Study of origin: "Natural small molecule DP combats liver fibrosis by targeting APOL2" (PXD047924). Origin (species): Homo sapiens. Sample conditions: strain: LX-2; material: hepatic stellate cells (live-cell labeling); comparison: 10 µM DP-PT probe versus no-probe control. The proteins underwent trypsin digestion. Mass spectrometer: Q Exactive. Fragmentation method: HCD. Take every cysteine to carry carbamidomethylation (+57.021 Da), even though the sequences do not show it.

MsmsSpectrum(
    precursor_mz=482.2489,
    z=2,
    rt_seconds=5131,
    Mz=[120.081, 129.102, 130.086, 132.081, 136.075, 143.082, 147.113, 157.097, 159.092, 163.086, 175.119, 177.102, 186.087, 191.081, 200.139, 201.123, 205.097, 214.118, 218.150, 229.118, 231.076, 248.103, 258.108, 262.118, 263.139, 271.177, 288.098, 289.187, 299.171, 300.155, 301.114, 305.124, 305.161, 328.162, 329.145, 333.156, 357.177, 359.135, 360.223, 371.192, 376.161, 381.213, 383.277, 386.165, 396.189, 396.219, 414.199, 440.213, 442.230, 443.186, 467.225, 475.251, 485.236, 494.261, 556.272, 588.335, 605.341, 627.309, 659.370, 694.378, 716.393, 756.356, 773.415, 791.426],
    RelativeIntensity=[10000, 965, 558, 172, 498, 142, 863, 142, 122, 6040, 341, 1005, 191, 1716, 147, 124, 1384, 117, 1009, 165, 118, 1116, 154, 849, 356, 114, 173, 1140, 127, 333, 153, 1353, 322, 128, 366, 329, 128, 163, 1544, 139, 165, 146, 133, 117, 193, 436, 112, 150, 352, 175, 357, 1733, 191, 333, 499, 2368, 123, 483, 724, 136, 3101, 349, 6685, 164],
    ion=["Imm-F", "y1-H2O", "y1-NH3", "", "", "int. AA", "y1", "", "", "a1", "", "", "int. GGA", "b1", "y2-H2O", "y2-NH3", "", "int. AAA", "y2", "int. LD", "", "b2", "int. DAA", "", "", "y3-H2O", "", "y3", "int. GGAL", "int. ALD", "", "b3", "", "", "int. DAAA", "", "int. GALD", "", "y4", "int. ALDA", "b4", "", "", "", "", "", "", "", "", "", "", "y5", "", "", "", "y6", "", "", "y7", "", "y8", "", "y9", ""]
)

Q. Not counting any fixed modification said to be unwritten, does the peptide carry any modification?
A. Affirmative: carbamylation on the N-terminus.

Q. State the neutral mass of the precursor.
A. First m/z − 1.00728, then × 2: 962.483 Da.

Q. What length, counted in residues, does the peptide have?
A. Peptide length = 10 residues.

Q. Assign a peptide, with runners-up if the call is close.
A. [Carbamyl]-FGGALDAAAK
Certainty: 0.85

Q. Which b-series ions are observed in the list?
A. b1, b2, b3 and b4.

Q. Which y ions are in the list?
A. y1, y2, y3, y4, y5, y6, y7, y8 and y9.

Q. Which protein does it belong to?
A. ATP-citrate synthase (ACLY, P53396), residues 935 to 944.

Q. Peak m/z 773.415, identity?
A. For m/z 773.415, the assignment is y9: the last 9 residues (GGALDAAAK), charge 1+.